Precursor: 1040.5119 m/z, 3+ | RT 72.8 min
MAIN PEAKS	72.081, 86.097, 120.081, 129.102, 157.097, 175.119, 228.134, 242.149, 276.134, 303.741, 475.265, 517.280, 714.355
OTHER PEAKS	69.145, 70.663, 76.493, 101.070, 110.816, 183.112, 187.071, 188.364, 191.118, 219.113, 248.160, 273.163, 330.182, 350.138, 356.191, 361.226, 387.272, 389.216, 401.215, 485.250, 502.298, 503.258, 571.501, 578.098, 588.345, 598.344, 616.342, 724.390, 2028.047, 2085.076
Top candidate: GVAFGALFPDSPDTM[Oxidation]HQVGEFALVDDLVR 0.90
Calculated mass: 3118.5070 Da; Bonds covered: 7 of 28; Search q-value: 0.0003
Peaks accounted for:
72.08 V immonium
86.10 L/I immonium
101.07 Q immonium
120.08 F immonium
129.10 a2
157.10 b2
175.12 y1
187.07 GE internal
191.12 AF-CO internal
219.11 AF internal
228.13 b3
242.15 GAL internal
276.13 AFG internal
387.27 y3
389.22 FGAL internal
475.27 a6
485.25 b6-H2O
502.30 y4
503.26 b6
616.34 b7

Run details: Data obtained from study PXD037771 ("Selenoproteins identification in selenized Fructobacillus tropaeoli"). The sample is from Fructobacillus tropaeoli. The enzyme used for digestion was trypsin. Data were collected with HCD fragmentation on Q Exactive HF.